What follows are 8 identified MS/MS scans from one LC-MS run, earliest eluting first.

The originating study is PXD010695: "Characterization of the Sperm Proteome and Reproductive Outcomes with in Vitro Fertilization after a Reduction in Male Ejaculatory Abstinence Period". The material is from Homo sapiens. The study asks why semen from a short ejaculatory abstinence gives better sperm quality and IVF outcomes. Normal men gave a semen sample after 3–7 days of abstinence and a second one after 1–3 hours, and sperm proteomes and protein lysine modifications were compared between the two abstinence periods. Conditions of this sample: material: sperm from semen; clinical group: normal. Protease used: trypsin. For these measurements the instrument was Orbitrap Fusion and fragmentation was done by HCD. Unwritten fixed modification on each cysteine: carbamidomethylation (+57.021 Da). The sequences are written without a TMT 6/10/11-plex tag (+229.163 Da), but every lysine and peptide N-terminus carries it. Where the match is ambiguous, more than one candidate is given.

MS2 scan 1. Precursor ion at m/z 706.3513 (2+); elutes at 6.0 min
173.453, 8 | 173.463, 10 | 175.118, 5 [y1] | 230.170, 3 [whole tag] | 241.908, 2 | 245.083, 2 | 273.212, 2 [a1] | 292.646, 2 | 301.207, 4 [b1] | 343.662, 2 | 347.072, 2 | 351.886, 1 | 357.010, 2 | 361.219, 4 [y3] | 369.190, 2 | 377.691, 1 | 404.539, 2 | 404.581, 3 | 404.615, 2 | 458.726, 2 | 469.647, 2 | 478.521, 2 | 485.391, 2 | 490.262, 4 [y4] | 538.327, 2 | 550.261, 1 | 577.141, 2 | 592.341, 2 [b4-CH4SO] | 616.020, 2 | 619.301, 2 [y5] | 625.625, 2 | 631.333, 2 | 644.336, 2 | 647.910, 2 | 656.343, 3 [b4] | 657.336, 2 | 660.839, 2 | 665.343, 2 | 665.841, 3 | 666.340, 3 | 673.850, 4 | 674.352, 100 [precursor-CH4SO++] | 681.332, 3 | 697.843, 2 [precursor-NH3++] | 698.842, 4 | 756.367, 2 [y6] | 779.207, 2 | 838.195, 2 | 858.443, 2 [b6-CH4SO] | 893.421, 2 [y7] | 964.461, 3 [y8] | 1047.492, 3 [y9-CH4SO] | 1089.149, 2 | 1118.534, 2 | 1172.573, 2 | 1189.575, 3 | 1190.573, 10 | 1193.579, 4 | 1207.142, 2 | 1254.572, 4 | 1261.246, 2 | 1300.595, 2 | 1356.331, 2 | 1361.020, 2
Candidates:
1. AM[Oxidation]AHHEESVR, high

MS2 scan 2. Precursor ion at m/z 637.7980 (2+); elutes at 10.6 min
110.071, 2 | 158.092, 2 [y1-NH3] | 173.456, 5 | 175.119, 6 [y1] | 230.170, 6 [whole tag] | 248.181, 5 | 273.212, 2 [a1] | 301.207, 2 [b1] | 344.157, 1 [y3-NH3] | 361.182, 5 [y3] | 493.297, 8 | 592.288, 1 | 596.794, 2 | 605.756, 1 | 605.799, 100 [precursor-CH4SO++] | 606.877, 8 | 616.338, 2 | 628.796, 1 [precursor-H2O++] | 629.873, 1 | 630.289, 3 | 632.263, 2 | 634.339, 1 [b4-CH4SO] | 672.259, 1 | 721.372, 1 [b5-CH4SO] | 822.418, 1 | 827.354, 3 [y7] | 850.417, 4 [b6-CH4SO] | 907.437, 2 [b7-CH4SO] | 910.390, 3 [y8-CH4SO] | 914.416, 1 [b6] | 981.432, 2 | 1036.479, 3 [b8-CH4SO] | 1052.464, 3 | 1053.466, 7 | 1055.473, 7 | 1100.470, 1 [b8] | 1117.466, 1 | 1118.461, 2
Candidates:
1. AM[Oxidation]YSSEGER, high

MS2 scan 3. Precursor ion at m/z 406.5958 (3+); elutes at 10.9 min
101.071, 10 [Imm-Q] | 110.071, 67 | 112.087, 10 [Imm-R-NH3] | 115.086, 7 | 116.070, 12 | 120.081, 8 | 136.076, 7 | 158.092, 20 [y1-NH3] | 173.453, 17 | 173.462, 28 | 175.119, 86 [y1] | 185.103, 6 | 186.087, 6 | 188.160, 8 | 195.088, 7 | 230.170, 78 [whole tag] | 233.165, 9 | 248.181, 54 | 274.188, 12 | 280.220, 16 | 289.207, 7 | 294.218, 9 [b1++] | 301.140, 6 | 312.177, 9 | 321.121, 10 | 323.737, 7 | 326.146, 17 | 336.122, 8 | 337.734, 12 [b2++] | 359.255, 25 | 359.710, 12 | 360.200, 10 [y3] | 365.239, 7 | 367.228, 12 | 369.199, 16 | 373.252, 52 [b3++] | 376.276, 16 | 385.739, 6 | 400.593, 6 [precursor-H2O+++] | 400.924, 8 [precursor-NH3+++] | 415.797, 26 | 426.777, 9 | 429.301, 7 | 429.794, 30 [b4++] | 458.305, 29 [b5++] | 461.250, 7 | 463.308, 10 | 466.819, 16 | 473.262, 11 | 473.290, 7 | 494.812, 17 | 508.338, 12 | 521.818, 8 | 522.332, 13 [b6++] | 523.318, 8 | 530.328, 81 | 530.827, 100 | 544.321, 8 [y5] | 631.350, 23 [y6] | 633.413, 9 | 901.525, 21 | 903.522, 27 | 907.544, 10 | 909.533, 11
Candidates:
1. KSAIGQR, very high

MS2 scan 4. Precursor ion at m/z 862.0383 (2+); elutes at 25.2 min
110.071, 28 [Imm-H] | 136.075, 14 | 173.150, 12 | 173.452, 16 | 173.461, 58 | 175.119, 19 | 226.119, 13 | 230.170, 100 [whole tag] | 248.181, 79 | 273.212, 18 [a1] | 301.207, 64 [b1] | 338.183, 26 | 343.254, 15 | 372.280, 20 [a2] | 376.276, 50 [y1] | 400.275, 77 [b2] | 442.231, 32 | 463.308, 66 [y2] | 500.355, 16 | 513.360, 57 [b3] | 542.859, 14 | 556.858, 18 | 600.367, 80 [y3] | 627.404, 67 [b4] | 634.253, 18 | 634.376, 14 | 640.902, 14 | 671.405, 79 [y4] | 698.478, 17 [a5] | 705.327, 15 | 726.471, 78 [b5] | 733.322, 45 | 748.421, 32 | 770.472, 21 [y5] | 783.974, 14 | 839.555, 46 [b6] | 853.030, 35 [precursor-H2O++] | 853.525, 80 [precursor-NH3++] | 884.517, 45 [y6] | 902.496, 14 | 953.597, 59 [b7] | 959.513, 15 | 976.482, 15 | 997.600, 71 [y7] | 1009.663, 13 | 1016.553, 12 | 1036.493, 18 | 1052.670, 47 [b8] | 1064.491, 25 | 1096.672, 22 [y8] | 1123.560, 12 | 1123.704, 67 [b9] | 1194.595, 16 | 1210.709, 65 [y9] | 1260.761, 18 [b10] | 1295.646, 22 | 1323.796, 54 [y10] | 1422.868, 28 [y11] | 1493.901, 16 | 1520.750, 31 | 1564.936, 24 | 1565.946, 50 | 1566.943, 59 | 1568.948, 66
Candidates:
1. AVINVLNVAHSK, very high

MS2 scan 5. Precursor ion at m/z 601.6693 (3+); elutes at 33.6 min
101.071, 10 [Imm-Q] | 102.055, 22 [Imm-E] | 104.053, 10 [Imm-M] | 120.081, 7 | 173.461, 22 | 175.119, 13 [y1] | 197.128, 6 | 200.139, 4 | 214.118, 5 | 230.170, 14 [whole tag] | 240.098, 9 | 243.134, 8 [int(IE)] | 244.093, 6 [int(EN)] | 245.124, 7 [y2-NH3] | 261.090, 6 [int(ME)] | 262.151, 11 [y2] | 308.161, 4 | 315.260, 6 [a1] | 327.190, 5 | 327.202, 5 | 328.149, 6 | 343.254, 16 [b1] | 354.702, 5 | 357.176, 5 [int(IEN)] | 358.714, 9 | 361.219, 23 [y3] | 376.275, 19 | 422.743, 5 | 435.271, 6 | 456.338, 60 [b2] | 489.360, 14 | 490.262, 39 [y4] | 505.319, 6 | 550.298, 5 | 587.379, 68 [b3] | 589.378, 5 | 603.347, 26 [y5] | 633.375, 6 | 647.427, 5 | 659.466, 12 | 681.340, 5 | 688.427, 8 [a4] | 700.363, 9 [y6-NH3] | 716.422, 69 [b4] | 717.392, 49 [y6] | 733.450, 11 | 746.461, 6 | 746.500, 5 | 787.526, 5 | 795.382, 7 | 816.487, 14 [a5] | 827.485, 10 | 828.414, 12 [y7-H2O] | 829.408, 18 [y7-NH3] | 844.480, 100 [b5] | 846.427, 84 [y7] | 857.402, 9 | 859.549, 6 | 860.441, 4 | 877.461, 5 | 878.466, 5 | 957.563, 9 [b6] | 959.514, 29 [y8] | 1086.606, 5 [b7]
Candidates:
1. IIMEQIENLEVSR, very high

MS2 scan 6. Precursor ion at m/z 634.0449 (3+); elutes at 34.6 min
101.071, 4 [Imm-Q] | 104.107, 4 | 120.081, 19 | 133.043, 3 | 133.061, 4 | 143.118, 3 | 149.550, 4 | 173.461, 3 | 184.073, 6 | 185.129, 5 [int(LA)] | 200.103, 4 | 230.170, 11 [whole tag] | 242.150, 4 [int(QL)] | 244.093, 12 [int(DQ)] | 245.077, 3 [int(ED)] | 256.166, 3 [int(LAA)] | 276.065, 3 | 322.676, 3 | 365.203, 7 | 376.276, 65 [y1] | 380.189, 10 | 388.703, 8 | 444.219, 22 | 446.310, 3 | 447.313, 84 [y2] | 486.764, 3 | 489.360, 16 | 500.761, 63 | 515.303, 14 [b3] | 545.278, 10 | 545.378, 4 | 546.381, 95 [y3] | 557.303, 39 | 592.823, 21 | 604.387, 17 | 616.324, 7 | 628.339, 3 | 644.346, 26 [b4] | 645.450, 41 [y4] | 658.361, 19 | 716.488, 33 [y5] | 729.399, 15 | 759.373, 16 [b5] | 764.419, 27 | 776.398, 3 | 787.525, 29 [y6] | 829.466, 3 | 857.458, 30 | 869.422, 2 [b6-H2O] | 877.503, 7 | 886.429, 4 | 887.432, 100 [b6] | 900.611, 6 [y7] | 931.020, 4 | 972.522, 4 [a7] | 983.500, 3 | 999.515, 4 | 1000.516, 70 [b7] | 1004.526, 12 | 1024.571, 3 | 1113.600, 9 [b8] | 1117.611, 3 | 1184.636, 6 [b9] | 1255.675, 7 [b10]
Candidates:
1. DGLEDQLLAAVVAK, very high

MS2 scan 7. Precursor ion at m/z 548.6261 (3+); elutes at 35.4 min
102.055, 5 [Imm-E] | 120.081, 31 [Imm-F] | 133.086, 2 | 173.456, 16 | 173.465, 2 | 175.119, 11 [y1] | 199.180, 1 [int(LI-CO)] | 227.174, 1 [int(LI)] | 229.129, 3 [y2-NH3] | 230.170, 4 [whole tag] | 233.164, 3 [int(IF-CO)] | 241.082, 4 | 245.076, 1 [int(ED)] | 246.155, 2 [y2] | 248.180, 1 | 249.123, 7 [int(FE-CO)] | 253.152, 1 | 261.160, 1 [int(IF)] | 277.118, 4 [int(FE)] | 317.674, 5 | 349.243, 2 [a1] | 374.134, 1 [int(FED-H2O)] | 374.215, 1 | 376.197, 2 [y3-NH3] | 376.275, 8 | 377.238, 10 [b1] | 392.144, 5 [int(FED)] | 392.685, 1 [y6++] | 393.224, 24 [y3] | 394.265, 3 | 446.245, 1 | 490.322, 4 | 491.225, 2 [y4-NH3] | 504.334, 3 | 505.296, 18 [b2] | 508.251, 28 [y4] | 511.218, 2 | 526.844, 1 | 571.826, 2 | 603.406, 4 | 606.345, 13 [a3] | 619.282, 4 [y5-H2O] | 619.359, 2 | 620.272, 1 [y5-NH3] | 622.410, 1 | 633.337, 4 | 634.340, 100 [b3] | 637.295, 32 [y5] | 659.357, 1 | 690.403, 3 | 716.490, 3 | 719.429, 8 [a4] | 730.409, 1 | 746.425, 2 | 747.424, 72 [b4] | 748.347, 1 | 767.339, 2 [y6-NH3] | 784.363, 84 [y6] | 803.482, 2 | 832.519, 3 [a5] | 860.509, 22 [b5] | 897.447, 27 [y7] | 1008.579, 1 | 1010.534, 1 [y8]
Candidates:
1. FQELIFEDFAR, very high

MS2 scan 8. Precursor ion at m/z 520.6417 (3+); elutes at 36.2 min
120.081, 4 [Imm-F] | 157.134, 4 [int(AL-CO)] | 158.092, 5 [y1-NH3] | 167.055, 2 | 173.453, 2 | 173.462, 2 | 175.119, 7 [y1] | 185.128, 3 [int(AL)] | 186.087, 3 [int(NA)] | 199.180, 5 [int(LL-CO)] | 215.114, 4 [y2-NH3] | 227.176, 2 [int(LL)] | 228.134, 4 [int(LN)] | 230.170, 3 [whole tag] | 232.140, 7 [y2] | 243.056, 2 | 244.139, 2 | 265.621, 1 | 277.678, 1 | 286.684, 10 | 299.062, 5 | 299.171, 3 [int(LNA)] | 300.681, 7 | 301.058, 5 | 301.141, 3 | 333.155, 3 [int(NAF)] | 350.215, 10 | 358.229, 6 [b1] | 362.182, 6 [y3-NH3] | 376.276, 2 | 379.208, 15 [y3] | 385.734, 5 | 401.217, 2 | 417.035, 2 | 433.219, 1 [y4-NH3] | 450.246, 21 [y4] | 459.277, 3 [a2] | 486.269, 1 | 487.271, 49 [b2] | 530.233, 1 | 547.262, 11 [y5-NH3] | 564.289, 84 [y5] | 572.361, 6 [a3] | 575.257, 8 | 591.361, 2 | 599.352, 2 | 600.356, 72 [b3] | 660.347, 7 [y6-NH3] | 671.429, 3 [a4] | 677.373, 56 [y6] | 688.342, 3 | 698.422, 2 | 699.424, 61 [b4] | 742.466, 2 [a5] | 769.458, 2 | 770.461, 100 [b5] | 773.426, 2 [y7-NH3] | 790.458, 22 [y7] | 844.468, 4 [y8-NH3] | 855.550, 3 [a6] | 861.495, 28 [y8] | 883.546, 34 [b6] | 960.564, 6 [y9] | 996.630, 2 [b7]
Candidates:
1. QEIVALLNAFGR, very high